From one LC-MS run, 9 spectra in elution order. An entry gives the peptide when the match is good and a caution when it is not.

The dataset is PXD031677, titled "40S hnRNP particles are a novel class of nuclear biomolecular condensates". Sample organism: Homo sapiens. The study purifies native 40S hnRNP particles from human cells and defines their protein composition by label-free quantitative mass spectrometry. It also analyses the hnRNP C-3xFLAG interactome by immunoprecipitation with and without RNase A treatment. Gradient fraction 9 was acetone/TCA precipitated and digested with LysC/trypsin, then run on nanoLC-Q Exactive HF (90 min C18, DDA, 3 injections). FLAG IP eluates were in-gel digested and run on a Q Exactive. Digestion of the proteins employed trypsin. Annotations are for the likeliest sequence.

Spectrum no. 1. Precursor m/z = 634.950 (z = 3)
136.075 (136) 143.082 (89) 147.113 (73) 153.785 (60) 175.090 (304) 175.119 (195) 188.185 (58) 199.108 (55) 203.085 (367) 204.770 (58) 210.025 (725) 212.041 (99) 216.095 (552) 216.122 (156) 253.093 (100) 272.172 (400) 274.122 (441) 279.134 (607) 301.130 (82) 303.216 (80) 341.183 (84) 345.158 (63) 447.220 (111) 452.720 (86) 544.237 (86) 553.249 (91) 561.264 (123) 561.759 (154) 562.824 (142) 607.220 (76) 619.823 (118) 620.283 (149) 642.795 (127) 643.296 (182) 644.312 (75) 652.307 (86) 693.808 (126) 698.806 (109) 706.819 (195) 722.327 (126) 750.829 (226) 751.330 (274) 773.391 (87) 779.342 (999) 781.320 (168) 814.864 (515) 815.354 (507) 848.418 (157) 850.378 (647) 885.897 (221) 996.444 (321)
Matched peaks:
y1 +R 175.12
y15++ 693.81
y16++ +G 722.33
y17++ +G 750.83
y18++ +G 779.34
y19++ +A 814.86
y20++ +A 850.38
y21++ +A 885.90
b2 +MA 203.09
b3 +A 274.12
b4 +A 345.16
a2 175.09
internal AA 143.08
imm. Y 136.08
y17++ 13C 751.33
Plausible peptides:
#1 MAAAGGGGGGGRYYGGGSEGGR picked at isotope +1 - probable, 90%

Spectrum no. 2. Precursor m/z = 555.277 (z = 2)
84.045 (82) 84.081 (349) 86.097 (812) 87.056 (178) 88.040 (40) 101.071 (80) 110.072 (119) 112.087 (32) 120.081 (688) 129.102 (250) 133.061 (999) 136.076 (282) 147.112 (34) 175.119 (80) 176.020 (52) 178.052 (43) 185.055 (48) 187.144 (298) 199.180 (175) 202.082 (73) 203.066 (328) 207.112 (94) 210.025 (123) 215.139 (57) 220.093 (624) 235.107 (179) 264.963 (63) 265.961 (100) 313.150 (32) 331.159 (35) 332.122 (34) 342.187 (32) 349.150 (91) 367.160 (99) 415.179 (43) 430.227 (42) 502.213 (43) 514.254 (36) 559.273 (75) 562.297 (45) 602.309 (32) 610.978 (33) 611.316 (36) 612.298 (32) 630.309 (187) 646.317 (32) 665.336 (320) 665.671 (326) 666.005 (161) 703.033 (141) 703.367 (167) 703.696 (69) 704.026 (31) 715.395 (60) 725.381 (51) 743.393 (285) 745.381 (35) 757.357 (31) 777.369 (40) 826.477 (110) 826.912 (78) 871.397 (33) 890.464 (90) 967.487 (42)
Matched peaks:
y1 +N 133.06
y2 +S 220.09
y3 +F 367.16
b3 +KSD 331.16
b4 +V 430.23
b5 +E 559.27
b6 +A 630.31
b7 +I 743.39
b8 +F 890.46
y2-H2O 202.08
y2-NH3 203.07
y3-H2O 349.15
b3-H2O 313.15
b6-H2O 612.30
b7-H2O 725.38
a7 715.40
internal FS-CO 207.11
internal FS 235.11
internal DVEA 415.18
imm. E-H2O 84.05
imm. K-NH3 84.08
imm. L/I 86.10
imm. N 87.06
imm. D 88.04
imm. F 120.08
Plausible peptides:
#1 KSDVEAIFSN - confident, 99%

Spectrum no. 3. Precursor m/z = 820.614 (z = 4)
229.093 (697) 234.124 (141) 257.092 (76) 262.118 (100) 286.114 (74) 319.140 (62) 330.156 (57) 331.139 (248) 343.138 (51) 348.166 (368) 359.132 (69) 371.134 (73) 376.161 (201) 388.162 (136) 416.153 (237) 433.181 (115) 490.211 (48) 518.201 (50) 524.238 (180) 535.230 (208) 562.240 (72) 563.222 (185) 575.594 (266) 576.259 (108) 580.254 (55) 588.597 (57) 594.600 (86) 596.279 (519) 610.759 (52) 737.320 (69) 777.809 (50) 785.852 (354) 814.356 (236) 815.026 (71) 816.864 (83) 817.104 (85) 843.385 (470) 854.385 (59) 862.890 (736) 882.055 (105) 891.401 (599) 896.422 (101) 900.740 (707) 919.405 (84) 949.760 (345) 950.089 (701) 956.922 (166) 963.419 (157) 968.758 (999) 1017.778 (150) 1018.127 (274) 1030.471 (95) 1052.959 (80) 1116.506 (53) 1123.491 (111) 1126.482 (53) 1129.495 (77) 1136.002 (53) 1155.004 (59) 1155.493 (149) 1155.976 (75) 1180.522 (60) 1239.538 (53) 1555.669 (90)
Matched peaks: nothing assigned
Plausible peptides: unidentified

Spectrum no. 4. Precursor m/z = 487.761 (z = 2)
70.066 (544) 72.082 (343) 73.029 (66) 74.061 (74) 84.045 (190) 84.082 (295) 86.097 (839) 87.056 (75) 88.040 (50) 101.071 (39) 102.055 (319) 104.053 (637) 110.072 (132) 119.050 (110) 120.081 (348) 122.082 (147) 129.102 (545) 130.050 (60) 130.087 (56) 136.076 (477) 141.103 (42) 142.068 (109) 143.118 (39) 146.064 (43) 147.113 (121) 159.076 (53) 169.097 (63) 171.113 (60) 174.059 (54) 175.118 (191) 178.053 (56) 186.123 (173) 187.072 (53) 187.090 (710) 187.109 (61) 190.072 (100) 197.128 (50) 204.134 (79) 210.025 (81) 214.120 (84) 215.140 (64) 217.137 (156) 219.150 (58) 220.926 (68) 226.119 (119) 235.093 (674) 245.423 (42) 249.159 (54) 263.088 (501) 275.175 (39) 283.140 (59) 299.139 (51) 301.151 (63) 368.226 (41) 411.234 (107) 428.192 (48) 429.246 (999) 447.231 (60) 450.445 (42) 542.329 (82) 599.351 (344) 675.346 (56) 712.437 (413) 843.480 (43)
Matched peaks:
y1 +K 147.11
y2 +G 204.13
y3 +A 275.18
y5 +PG 429.25
y6 +L 542.33
y7 +G 599.35
y8 +I 712.44
y9 +M 843.48
b2 +MM 263.09
y1-H2O 129.10
y1-NH3 130.09
y2-H2O 186.12
y2-NH3 187.11
a2 235.09
internal IG-CO 143.12
internal IG 171.11
internal PGA 226.12
internal PGAG 283.14
imm. P 70.07
imm. K-NH3 84.08
imm. L/I 86.10
imm. M 104.05
Plausible peptides:
#1 MMIGLPGAGK - confident, 99%

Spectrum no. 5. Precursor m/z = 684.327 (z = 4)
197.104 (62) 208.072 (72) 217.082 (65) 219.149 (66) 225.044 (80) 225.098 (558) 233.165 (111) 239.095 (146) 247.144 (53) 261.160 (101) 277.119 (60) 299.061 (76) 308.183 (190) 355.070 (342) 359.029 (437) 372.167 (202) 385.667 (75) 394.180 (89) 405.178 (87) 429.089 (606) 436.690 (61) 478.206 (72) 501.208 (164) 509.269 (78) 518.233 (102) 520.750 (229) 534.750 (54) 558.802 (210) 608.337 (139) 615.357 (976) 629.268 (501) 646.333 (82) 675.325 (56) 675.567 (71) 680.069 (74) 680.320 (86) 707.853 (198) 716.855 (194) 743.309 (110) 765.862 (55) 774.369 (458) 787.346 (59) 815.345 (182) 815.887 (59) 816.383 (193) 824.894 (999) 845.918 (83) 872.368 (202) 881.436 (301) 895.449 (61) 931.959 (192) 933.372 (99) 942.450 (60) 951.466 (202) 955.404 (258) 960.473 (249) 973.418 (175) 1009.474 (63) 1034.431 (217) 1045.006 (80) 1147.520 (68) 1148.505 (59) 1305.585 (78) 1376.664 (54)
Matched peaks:
y5 615.36
y5++ 308.18
y8++ +MRD 509.27
y9++ +V 558.80
y10++ +V 608.34
y12++ +D(+57.02)C(+57.02) 774.37
y13++ +T 824.89
y14++ +L 881.44
y15++ +T 931.96
y16++ +G 960.47
b2 +SH 225.10
b3 +F 372.17
b4 +E 501.21
b5 +Q 629.27
b6 +W 815.35
b7 +G 872.37
b7++ 436.69
b8 +T 973.42
y12-NH3++ 765.86
y13-H2O++ 815.89
y13-NH3++ 816.38
y16-H2O++ 951.47
y17-NH3++ 1045.01
b8-H2O 955.40
b8-H2O++ 478.21
b9-H2O++ 534.75
a2 197.10
precursor-NH3++++ 680.07
internal FE 277.12
internal FEQ 405.18
precursor-NH3++++ 13C 680.32
Plausible peptides:
#1 SHFEQWGTLTD(+57.02)C(+57.02)VVMRDPNTKR - likely, 70%

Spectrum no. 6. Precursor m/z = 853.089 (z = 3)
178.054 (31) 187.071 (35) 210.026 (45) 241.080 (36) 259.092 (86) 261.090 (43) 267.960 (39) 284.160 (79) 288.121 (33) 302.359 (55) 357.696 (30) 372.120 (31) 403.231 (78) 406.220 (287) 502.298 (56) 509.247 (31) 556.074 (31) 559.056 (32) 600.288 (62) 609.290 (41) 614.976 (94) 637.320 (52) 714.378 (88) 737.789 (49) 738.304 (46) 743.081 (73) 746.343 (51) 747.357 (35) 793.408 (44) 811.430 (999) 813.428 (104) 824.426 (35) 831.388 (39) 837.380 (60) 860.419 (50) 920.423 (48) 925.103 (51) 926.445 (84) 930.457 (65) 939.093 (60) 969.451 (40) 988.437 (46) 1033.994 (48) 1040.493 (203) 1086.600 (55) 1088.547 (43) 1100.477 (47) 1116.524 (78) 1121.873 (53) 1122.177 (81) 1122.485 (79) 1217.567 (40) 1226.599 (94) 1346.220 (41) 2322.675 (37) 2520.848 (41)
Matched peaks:
y3 +LDR 403.23
y4 +V 502.30
y6 +PD 714.38
y6++ 357.70
y7 +P 811.43
y7++ 406.22
y8 +D 926.45
y9 +N 1040.49
y11 +SV 1226.60
b2 +EE 259.09
b6 746.34
b8 +LA 930.46
b10 +GE 1116.52
b11 +T 1217.57
b11++ 609.29
y7-H2O 793.41
b2-H2O 241.08
b3-H2O 372.12
internal GE 187.07
internal EM 261.09
internal GET 288.12
internal PPDVLD 637.32
Plausible peptides:
#1 EEMEKVLAGETLSVNDPPDVLDR picked at isotope +1 - confident, 99%

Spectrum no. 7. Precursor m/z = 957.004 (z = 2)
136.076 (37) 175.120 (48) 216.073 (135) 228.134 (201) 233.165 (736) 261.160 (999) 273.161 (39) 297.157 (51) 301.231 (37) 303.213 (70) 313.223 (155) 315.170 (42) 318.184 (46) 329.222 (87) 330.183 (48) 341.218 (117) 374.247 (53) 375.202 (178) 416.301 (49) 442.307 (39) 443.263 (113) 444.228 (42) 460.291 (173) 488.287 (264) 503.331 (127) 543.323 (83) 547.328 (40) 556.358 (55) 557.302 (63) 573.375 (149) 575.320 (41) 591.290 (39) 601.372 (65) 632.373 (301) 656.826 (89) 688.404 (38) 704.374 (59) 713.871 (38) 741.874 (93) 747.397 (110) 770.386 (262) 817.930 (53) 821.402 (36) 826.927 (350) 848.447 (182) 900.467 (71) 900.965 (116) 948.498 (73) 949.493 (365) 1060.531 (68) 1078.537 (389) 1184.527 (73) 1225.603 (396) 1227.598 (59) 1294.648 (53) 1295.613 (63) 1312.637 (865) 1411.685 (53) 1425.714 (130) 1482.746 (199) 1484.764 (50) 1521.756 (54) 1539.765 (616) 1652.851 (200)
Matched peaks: nothing assigned
Plausible peptides: no reliable match

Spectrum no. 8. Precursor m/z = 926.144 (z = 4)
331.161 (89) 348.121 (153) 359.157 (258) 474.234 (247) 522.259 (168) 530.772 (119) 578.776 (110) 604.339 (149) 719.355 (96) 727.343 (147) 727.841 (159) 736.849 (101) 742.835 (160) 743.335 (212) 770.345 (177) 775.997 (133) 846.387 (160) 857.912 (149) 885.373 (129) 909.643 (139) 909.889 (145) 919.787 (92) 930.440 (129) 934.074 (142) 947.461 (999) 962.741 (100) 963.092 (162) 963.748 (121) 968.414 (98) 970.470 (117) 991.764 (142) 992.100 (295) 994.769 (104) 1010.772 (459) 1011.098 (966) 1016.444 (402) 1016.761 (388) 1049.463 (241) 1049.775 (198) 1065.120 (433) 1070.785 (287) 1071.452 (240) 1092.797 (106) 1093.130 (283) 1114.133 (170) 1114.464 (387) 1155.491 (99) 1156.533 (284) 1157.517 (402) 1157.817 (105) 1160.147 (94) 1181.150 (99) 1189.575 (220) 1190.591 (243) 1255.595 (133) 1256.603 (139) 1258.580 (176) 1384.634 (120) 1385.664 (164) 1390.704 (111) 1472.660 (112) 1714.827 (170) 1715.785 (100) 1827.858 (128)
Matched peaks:
y8++ 522.26
y11++ +YYD 742.84
y17+++ 770.35
y19+++ +LD 846.39
y22+++ +SFD 962.74
y23+++ +S 991.76
y24+++ +G 1010.77
y25+++ +Y 1065.12
y26+++ +M(+15.99) 1114.13
b4 359.16
a4 331.16
y11++ 13C 743.34
y23+++ 13C 992.10
y24+++ 13C 1011.10
y26+++ 13C 1114.46
Plausible peptides:
#1 SAAEM(+15.99)YGSSFDLDYDFQRDYYDRMYSYPAR picked at isotope +3 - unlikely, 25%
#2 SAAEM(+15.99)YGSSFDLDYDFQ(+0.98)RDYYDRMYSYPAR picked at isotope +2 - unlikely, 20%

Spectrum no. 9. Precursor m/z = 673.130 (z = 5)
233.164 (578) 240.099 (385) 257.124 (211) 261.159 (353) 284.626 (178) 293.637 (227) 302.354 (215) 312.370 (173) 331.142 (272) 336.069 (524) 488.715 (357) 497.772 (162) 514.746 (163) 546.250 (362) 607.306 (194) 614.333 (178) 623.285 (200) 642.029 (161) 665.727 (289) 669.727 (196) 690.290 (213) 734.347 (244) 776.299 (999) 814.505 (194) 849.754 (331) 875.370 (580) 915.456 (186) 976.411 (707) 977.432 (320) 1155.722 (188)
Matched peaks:
y4 546.25
y5++ +D 331.14
y6 +D 776.30
y7 +V 875.37
y8 +T 976.41
y8++ 488.72
b2 +QQ 257.12
b2-NH3 240.10
Plausible peptides:
#1 QQTNN(+0.98)QTEVVKIIEKDVMEGVTVDDHMMK picked at isotope +1 - unlikely, 20%
#2 QQTN(+0.98)NQTEVVKIIEKDVMEGVTVDDHMMK picked at isotope +1 - unlikely, 20%
#3 QQTNNQTEVVKIIEKDVMEGVTVDDHMMK picked at isotope +2 - unlikely, 5%
#4 QQTNNQ(+0.98)TEVVKIIEKDVMEGVTVDDHMMK picked at isotope +1 - unlikely, 5%